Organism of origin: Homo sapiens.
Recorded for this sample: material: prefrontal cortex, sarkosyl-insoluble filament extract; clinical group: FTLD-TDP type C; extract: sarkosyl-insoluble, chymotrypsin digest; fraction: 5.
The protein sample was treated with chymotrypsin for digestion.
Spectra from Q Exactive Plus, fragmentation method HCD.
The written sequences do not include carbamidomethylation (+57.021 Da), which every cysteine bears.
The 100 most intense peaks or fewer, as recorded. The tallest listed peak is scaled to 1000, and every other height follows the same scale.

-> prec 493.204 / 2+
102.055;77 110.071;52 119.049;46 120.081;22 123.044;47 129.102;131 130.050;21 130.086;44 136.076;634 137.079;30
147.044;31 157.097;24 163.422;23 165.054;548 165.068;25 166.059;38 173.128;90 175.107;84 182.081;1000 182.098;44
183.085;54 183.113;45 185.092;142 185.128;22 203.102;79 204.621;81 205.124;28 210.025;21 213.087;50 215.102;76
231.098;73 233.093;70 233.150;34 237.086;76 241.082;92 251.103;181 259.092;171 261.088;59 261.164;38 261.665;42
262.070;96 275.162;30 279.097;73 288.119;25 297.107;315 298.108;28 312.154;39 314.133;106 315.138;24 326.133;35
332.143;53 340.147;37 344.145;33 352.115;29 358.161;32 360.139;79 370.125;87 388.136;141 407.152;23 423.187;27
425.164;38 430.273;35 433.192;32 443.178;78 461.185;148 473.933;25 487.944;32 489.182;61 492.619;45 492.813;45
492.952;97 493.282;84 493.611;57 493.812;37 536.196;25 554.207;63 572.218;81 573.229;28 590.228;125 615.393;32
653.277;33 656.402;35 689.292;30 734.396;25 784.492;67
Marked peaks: y1+ at 182.081; y2+ at 297.107; b2+ at 203.102; b3+ at 332.143; b4+ at 461.185; b5+ at 590.228; b6+ at 689.292; y2-H2O+ at 279.097; b2-H2O+ at 185.092; b3-H2O+ at 314.133; b4-H2O+ at 443.178; b5-H2O+ at 572.218; a2+ at 175.107; a4+ at 433.192; internal TE-H2O at 213.087; internal VD at 215.102; internal TE at 231.098; internal EE-H2O at 241.082; internal EE at 259.092; internal EVD-H2O at 326.133; internal EEV-H2O at 340.147; internal EVD at 344.145; internal EEV at 358.161; internal TEE at 360.139; internal EEE-H2O at 370.125; internal EEE at 388.136; internal TEEE at 489.182; imm. E at 102.055; imm. Y at 136.076; imm. Y 13C at 137.079; y1+ 13C at 183.085; y2+ 13C at 298.108; b3-H2O+ 13C at 315.138
Ranking:
1) TTEEEVDY | almost certain
Elemental formula: C41H60N8O20
Matched intensity: 58%
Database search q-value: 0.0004
Source protein: Cysteine desulfurase (NFS1, Q9Y697)
Protein positions: 414-421
Protein's organism: Homo sapiens
Measured neutral mass: 984.393 Da
Order taken from the database: none